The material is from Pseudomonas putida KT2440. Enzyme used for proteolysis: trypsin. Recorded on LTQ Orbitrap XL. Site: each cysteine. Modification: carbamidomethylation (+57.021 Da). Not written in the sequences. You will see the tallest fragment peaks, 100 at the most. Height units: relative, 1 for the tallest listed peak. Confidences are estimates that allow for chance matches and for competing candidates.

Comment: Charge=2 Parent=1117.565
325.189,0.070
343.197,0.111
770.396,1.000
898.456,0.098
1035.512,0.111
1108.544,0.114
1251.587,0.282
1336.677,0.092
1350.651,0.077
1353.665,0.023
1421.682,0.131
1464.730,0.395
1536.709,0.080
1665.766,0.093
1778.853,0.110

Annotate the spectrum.
b3-H2O = 325.189, b3 = 343.197, y7 = 770.396, y8 = 898.456, y9 = 1035.512, parent-H2O²⁺ = 1108.544, y11 = 1251.587, b12 = 1336.677, y12 = 1350.651, y13 = 1421.682, b13 = 1464.730, y14 = 1536.709, y15 = 1665.766, y16 = 1778.853

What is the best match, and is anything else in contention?
LTQILEDAVSEHQPPMVNGR
Reliability: 0.99

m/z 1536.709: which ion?
Ion: y14. m/z: 1536.709. Corresponds to the last 14 residues (DAVSEHQPPMVNGR), charge 1+.

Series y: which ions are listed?
y7, y8, y9, y11, y12, y13, y14, y15 and y16.

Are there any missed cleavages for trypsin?
Missed cleavages: none.